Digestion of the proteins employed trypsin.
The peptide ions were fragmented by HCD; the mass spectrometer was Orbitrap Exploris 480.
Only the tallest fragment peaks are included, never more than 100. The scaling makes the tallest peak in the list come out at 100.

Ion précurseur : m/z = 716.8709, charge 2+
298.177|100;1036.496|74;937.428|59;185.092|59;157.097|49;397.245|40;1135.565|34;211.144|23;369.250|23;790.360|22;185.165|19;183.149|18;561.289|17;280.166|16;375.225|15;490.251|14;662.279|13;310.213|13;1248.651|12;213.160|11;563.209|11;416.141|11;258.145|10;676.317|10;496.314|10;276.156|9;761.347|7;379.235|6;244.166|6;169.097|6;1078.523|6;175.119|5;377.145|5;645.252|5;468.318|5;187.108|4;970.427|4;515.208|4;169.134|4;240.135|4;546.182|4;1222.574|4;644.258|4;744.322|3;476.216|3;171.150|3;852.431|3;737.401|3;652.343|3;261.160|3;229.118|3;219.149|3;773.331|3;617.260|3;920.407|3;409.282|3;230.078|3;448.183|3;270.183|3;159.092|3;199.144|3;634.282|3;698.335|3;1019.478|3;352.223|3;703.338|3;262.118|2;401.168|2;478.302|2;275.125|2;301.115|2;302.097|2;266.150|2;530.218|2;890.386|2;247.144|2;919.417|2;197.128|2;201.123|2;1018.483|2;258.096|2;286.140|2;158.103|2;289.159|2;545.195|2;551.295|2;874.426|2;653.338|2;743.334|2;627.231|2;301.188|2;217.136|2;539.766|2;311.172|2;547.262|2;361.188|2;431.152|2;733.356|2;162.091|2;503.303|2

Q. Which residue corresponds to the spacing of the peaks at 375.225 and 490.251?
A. The peaks are 115.026 apart, matching aspartate (D) with residue mass 115.027.

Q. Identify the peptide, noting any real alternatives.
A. {"SPLVVFNDADVEK": "99%"}

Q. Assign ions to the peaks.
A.
a2	157.097
a2 isotope	158.103
internal VV-CO	171.150
internal PL-CO	183.149
b2	185.092
internal LV-CO	185.165
internal VV	199.144
internal VE-CO	201.123
internal PL	211.144
internal LV	213.160
internal VF-CO	219.149
internal VE	229.118
internal ND	230.078
internal VF	247.144
y2-H2O	258.145
internal FN	262.118
a3	270.183
y2	276.156
b3-H2O	280.166
internal ADV	286.140
b3	298.177
internal NDA	301.115
internal DAD	302.097
internal PLV	310.213
internal VFN	361.188
a4	369.250
y3	375.225
internal FND	377.145
b4-H2O	379.235
b4	397.245
internal DADV	401.168
internal PLVV	409.282
internal NDAD	416.141
internal FNDA	448.183
a5	468.318
internal VFND	476.216
b5-H2O	478.302
y4	490.251
b5	496.314
y5	561.289
y6	676.317
y7-NH3	773.331
y7	790.360
y8-H2O	919.417
y8-NH3	920.407
y8	937.428
y9-H2O	1018.483
y9-NH3	1019.478
y9	1036.496
y10	1135.565
y11	1248.651